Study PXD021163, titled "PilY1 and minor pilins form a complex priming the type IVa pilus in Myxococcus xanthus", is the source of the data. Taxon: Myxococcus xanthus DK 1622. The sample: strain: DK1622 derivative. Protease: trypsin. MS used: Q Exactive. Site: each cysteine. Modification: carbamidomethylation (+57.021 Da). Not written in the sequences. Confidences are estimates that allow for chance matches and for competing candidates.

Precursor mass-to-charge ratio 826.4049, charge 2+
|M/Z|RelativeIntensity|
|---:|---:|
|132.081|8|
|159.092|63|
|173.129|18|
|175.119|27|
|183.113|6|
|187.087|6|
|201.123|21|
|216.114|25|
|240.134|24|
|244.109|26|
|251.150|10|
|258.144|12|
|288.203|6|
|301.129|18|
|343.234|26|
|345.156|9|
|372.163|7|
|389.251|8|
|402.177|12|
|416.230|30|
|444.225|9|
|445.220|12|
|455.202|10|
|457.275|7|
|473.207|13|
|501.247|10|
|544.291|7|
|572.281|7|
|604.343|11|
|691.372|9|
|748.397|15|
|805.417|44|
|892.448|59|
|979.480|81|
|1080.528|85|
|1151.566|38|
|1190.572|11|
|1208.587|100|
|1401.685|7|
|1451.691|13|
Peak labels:
1208.587,y14
1080.528,y12
979.480,y11
159.092,immonium W
892.448,y10
805.417,y9
1151.566,y13
416.230,a4
175.119,y1
244.109,internal GW
216.114,internal GW-CO
240.134,b3-H2O
201.123,b2
173.129,a2
301.129,internal GWG
748.397,y8
1451.691,y16
258.144,b3
402.177,internal TGWG
604.343,y6
1190.572,y14-H2O
501.247,b5
691.372,y7
444.225,b4
345.156,internal TGW
389.251,y3
544.291,a6
572.281,b6
288.203,y2
183.113,b2-H2O
Possible identities:
1) VTGWGATSSGGSGSATLR (confidence 0.99)
Modified residues: none | Theoretical neutral mass: 1650.7962 Da | Precursor error: -0.6 ppm | Matched intensity: 88% | Cleavages seen: 14 of 17 | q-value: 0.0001 | Protein match: Peptidase, S1A (Chymotrypsin) subfamily (MXAN_1650, Q1DBS1) | Protein positions: 166-183